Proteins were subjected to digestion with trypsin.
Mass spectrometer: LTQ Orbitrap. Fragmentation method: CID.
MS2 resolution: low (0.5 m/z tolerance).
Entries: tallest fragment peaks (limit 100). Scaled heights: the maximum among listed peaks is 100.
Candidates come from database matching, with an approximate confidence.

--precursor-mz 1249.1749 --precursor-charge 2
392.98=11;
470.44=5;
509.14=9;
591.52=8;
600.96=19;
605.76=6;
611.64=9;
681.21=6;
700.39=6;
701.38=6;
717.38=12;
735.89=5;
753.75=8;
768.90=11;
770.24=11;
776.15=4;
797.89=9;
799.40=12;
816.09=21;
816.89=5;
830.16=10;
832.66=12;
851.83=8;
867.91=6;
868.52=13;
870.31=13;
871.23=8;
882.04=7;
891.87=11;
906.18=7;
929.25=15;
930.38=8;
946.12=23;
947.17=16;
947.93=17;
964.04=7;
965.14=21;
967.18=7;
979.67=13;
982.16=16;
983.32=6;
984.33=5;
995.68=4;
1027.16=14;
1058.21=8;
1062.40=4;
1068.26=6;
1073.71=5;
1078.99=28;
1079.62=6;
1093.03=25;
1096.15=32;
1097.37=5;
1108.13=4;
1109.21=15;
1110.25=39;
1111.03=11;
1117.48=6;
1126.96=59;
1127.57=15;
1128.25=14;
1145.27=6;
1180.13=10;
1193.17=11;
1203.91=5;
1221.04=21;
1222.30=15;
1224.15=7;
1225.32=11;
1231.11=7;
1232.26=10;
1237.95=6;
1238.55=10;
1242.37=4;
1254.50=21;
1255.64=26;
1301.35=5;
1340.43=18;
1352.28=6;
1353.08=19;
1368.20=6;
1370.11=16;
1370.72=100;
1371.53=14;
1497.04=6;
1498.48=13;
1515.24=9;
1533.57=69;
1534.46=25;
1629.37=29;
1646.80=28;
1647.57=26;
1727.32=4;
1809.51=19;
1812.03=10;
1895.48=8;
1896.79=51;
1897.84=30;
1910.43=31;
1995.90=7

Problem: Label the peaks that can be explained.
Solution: 700.39: y6 | 868.52: y8 +PA | 982.16: y9 +N | 1145.27: y10 +Y | 1242.37: y11 +P | 1370.72: y12 +Q | 1533.57: y13 +Y | 1646.80: y14 +L | 1896.79: y16 +SY | 1995.90: y17 +V | 1062.40: y18^2 +Q | 600.96: b5 | 964.04: b8 +SYL | 1352.28: b11 +YQP | 1629.37: b13 +YN | 1910.43: b16 +PAI | 1117.48: y19-H2O^2 | 946.12: b8-H2O | 1109.21: b9-H2O | 1110.25: b9-NH3 | 1498.48: b12-NH3 | 1127.57: y10-H2O or b9 | 983.32: y9 M+1 | 1371.53: y12 M+1 | 1534.46: y13 M+1 | 1897.84: y16 M+1

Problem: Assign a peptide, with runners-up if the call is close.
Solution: MNQQVSYLYQPYNPAILTLIK (confidence 99%)

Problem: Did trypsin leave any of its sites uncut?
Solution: Zero missed sites.

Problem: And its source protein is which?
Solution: Phosphoenolpyruvate-protein phosphotransferase (C8U37_10192, A0A2T5IR09), residues 468 to 488.

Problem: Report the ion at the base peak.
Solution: m/z 1370.72 is labelled y12, which refers to the last 12 residues (QPYNPAILTLIK), charge 1+.

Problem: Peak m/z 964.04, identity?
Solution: The ion at m/z 964.04 is b8, corresponding to the first 8 residues (MNQQVSYL), charge 1+.